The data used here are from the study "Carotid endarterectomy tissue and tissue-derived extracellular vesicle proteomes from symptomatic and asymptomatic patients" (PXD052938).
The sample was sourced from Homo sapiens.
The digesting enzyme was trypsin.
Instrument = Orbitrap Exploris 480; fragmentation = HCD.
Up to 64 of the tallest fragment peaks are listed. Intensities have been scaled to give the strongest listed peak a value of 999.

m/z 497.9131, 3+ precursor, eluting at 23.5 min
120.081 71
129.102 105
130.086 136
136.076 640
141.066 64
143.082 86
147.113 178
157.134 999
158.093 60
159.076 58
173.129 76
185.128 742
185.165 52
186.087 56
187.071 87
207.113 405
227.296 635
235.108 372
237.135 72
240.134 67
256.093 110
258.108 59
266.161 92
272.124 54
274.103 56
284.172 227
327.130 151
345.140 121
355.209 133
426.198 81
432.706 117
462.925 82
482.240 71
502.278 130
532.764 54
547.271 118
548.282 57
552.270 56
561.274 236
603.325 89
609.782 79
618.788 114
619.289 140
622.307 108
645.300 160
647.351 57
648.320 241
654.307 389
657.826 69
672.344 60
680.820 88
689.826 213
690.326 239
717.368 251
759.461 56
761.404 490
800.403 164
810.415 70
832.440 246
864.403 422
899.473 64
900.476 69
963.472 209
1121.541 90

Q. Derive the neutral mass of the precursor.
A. M = (m/z − 1.00728) × 3 = 1490.717 Da.

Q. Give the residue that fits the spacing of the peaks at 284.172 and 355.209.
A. Gap of 71.037 observed, consistent with residue mass 71.037 for alanine (A).

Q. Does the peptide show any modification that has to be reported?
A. Yes, report oxidation on M8.

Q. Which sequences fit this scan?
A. LAADGTVM(+15.99)NTFAHK
Assignment confidence: 99%

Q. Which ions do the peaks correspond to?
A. 157.134 = a2, 185.128 = b2, 864.403 = y7, 654.307 = y12++, 717.368 = y6, 690.326 = y13++ M+1, 561.274 = y10++, 284.172 = y2, 689.826 = y13++, 963.472 = y8, 147.113 = y1, 800.403 = y7-CH4SO, 645.300 = y12-H2O++, 619.289 = y11++ M+1, 130.086 = y1-NH3, 355.209 = y3, 502.278 = y4, 345.140 = internal-ADGT, 432.706 = y7++, 618.788 = y11++, 256.093 = internal-DGT-H2O, 622.307 = y12-CH4SO++, 129.102 = y1-H2O, 266.161 = y2-H2O, 1121.541 = y10, 603.325 = y5, 680.820 = y13-H2O++, 187.071 = internal-AD, 143.082 = internal-AA, 609.782 = y11-H2O++, 120.081 = F immonium, 482.240 = y8++, 900.476 = y8-CH4SO M+1, 657.826 = y13-CH4SO++, 899.473 = y8-CH4SO, 141.066 = internal-GT-H2O, 258.108 = internal-AAD, 159.076 = internal-GT, 274.103 = internal-DGT, 552.270 = y10-H2O++, 532.764 = y9++

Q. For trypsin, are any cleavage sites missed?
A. Zero.

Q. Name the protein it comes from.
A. Heat shock protein beta-7 (HSPB7, Q9UBY9), residues 112 to 125.